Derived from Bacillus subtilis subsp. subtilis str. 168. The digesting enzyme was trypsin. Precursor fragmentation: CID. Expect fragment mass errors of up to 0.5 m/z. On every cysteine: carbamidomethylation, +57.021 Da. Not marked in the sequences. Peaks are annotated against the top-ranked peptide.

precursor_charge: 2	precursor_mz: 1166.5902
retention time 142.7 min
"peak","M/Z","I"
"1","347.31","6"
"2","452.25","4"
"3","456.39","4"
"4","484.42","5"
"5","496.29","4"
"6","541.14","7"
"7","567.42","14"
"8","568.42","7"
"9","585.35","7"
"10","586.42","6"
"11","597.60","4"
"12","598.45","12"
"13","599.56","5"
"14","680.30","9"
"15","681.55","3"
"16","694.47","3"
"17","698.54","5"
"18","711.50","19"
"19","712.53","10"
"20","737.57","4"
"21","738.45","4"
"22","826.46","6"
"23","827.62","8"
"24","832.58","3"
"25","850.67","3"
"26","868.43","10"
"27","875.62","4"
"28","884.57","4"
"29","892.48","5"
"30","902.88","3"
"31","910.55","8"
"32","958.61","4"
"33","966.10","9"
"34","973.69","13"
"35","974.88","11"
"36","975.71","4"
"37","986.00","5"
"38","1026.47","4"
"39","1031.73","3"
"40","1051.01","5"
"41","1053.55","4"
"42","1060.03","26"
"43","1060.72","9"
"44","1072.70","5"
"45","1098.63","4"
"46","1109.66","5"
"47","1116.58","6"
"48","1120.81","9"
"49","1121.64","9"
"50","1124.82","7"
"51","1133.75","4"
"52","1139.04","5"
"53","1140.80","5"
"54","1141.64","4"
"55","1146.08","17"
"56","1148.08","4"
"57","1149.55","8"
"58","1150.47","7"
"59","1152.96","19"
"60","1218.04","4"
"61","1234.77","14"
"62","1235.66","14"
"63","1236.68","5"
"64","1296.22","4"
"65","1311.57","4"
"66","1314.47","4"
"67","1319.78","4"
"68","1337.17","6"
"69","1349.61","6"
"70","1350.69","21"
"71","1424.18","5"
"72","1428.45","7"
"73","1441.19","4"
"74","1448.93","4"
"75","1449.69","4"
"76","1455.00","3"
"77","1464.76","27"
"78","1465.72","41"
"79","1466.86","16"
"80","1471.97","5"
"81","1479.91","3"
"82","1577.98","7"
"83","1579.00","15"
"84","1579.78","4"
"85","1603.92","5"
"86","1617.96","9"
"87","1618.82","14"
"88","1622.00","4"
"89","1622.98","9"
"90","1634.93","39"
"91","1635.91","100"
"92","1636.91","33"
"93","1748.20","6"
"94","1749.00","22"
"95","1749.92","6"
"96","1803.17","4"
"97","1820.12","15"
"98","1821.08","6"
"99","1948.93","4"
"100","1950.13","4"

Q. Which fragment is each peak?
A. y3 +SLK at 347.31, y4 +H at 484.42, y6 +GG at 598.45, y7 +L at 711.50, y8 +D at 826.46, y9 +F at 973.69, y10 +F at 1120.81, y11 +N at 1234.77, y13 +DD at 1464.76, y14 +I at 1577.98, y15 +G at 1634.93, b6 at 585.35, b7 +I at 698.54, b9 +GI at 868.43, b11 +DD at 1098.63, b15 at 1622.00, y7-NH3 at 694.47, y15-NH3 at 1617.96, b5-H2O at 496.29, b6-H2O at 567.42, b8-H2O at 737.57, b9-H2O at 850.67, b15-H2O at 1603.92, y6 isotope at 599.56, y7 isotope at 712.53

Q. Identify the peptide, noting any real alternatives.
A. TLGIEAIGIDDNFFDLGGHSLK (secure, 99%)